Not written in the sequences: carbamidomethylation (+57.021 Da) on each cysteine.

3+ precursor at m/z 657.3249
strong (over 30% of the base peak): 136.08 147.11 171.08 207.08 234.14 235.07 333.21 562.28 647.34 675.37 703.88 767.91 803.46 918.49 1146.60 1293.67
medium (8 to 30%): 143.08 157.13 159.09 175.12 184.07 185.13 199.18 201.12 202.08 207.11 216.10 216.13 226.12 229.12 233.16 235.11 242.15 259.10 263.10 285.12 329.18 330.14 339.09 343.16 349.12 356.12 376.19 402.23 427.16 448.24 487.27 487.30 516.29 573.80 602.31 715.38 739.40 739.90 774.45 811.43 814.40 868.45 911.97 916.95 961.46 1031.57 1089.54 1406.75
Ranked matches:
1) M(+15.99)SNSGALFDLDKLNDVSK, 99%
PTMs: oxidation on M1 | Chemical formula: C83H136N22O31S | Bonds covered: 17 of 17 | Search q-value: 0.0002 | Order not fixed by the main ion series: none
Assigned peaks: 147.11 y1, 157.13 int AL-CO, 171.08 b2-CH4SO, 184.07 int SN-H2O, 185.13 int AL, 201.12 int DL-CO, 202.08 int SN, 207.08 a2, 216.10 int SGA, 216.13 y2-H2O, 229.12 int DL, 234.14 y2, 235.07 b2, 235.11 int FD-CO, 242.15 int GAL, 259.10 int NSG, 263.10 int FD, 285.12 b3-CH4SO, 329.18 y6-H2O++, 330.14 int NSGA, 333.21 y3, 343.16 int LND, 349.12 b3, 376.19 int LFD, 402.23 y7++, 448.24 y4, 516.29 y9++, 562.28 y5, 573.80 y10++, 647.34 y11++, 675.37 y6, 703.88 y12++, 739.40 y13++, 739.90 y13++ 13C, 767.91 y14++, 803.46 y7, 811.43 y15++, 868.45 y16++, 911.97 y17++, 918.49 y8, 1031.57 y9, 1146.60 y10, 1293.67 y11, 1406.75 y12

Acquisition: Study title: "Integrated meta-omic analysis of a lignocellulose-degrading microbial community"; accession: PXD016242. The sample: organism: SEM1b microbial consortium (Ruminiclostridium thermocellum, Coprothermobacter proteolyticus, Methanothermobacter thermautotrophicus and others); material: cells from culture; medium: spruce cellulose medium; time: 23 h. The proteins had been digested by trypsin. Instrument: Q Exactive (fragmentation by HCD).